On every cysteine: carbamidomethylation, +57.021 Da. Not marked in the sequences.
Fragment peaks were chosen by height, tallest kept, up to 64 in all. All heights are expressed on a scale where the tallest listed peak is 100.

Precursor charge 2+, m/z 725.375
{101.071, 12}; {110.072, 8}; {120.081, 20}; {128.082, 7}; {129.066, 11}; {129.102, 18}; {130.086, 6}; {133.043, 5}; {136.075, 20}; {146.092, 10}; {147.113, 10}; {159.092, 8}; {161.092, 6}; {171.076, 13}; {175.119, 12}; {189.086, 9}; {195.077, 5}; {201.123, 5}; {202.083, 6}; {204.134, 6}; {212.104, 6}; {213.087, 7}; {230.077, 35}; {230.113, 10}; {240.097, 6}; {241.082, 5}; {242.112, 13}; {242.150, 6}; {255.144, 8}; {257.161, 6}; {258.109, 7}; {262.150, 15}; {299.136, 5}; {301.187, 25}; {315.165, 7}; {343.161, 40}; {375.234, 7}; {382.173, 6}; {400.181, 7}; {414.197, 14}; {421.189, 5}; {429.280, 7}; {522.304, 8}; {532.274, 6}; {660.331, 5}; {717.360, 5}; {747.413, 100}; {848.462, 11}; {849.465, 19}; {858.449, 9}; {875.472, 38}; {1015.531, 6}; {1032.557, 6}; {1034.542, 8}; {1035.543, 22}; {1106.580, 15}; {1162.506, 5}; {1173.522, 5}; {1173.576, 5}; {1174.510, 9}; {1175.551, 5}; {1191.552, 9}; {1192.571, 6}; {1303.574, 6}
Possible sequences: {"TSAGTR(+0.98)QPQFISR": "90%"}
PTMs: citrullination on R6 | Elemental formula: C61H100N20O21 | Calculated mass: 1448.7372 Da | Share of listed intensity explained: 42% | Bond coverage: 8 of 12 | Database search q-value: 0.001 | From protein: Vitronectin (VTN, P04004) | Residues: 325-337 | Protein's organism: Homo sapiens | Precursor neutral mass: 1448.735 Da | Order taken from the database: T1-S2, A3-T5, P8-Q9
Explained peaks:
y6 747.413
y7 875.472
imm. F 120.081
y2 262.150
b3-18 242.112
b2-18 171.076
imm. Q 101.071
y1 175.119
int AG 129.066
int AGT 230.113
y7-17 858.449
b2 189.086
y4 522.304
y3 375.234
b5-18 400.181
a2 161.092
int AGT-18 212.104
y8 1032.557
y8-17 1015.531
b4-18 299.136
int IS 201.123

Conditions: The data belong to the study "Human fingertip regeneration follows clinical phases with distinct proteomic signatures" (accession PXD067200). Species of origin: Homo sapiens. The sample: material: wound fluid; clinical group: fingertip amputation wound; treatment: silicone finger cap. Protein digestion was performed with trypsin. Tandem mass spectra were obtained on Q Exactive HF.